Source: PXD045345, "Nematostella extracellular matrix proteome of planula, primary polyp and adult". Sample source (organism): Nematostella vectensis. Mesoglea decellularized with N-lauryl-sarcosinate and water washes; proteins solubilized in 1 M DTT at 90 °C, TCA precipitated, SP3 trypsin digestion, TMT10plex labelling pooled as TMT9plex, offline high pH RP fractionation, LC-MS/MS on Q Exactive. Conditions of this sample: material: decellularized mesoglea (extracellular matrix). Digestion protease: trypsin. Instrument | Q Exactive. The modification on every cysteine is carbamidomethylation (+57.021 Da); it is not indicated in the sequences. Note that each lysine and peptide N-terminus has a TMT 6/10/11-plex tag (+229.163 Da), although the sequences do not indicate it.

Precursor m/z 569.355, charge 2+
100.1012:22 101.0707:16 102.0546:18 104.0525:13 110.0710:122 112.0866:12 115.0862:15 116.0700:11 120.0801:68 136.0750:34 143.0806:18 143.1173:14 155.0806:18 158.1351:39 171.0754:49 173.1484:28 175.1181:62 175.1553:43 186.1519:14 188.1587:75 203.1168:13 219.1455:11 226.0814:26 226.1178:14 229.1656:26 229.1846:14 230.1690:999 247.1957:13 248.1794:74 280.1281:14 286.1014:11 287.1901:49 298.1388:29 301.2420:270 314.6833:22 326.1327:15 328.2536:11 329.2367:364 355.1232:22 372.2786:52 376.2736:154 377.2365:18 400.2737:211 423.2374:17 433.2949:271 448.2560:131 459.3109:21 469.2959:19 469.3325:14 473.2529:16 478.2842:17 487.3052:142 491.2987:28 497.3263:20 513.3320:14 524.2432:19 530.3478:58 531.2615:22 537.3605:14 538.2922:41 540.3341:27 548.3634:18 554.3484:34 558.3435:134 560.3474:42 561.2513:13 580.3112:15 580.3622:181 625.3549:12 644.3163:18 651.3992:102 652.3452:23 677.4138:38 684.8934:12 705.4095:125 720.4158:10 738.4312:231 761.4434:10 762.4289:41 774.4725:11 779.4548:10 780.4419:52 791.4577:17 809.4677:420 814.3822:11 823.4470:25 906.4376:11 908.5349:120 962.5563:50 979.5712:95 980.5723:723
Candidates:
1) VASAFGK, 0.99
Modifications: only the fixed ones | Monoisotopic mass: 1136.6959 Da | Intensity explained: 60% | Bonds covered: 6 of 6 | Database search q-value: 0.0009 | Order not shown by the fragments: none
Marked peaks: y(1) 376.2736, y(2) 433.2949, y(3) 580.3622, y(4) 651.3992, y(5) 738.4312, y(6) 809.4677, b(1) 329.2367, b(2) 400.2737, b(3) 487.3052, b(4) 558.3435, b(5) 705.4095, b(6) 762.4289, y(5)-H2O 720.4158, y(6)-H2O 791.4577, b(3)-H2O 469.2959, b(4)-H2O 540.3341, a(1) 301.2420, a(2) 372.2786, a(3) 459.3109, a(4) 530.3478, a(5) 677.4138, precursor-H2O^2 560.3474, imm. F 120.0801, whole tag 230.1690